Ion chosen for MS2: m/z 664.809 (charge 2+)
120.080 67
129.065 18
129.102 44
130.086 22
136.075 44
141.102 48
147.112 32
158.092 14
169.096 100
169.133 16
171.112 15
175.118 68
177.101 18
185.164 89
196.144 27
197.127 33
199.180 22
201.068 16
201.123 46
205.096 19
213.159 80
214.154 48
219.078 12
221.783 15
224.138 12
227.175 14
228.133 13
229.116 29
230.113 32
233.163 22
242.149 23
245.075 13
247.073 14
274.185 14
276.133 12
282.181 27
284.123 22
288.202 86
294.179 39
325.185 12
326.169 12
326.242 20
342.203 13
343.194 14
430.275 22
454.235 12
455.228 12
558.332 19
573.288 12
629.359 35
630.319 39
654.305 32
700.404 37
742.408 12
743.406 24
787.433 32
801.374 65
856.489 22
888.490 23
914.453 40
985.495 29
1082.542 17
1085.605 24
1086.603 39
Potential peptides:
* MDPAIFSTGDFK (confidence 99%)
Share of listed intensity explained: 22% | Bonds covered: 7 of 11 | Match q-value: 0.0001 | Taxon: Mus musculus | Precursor neutral mass: 1327.603 Da
Fragment ions: 120.08: F immonium, 801.37: y7, 129.10: y1-H2O, 914.45: y8, 294.18: y2, 654.31: y6, 147.11: y1, 985.50: y9, 130.09: y1-NH3, 1082.54: y10, 247.07: b2, 219.08: a2

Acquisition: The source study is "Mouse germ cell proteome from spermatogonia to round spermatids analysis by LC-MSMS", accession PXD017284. Species sampled: Mus musculus. Recorded for this sample: material: male germ cells; fraction: fraction 2. Proteins were subjected to digestion with trypsin. Spectra were acquired by HCD fragmentation; the instrument was Q Exactive HF.